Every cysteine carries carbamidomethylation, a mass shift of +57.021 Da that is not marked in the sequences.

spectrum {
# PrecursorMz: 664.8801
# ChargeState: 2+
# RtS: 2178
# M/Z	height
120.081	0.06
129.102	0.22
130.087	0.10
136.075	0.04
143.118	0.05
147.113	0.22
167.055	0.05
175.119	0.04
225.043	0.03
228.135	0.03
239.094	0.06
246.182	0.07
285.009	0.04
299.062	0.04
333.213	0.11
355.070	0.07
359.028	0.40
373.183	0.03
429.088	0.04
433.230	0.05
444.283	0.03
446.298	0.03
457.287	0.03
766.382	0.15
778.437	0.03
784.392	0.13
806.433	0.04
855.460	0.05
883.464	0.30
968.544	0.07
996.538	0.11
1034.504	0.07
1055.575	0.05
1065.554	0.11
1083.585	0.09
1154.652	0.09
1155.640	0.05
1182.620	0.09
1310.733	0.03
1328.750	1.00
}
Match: [Acetyl]-SSRPQVSVISVK
Match confidence: very strong
Could also be: none found
Modified residues: acetylation on the N-terminus
Chemical formula: C57H101N17O19
Calculated monoisotopic mass: 1327.7460 Da
Mass error: -0.2 ppm
Matched intensity: 60%
Backbone bonds with an ion: 6 of 11
Protein match: Large ribosomal subunit protein uL4 (RPL4B, A0A1D8PFV1)
Protein's organism: Candida albicans
Observed mass: 1327.746 Da
Order not shown by the fragments: S1-R3, P4-S7
Fragment annotation: 129.102 y1-H2O; 130.087 y1-NH3; 147.113 y1; 246.182 y2; 333.213 y3; 373.183 b3; 433.230 b8-H2O^2+; 446.298 y4; 766.382 b7-H2O; 784.392 b7; 883.464 b8; 996.538 b9; 1083.585 b10; 1328.750 parent

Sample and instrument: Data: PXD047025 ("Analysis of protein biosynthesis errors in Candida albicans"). Organism(s): Candida albicans. Glass-bead lysis, then 12% SDS-PAGE with 8 gel fractions per lane and in-gel tryptic digestion. C18 nanoLC with a 92 min gradient on a Q Exactive, DDA top-10 HCD. Reinjections used exclusion lists of the most abundant peptides. Sample details: strain: T0; genotype: wild type; material: cells; medium: YPD; time: exponential phase (OD 1.0-1.5). The enzyme used for digestion was trypsin. MS used: Q Exactive.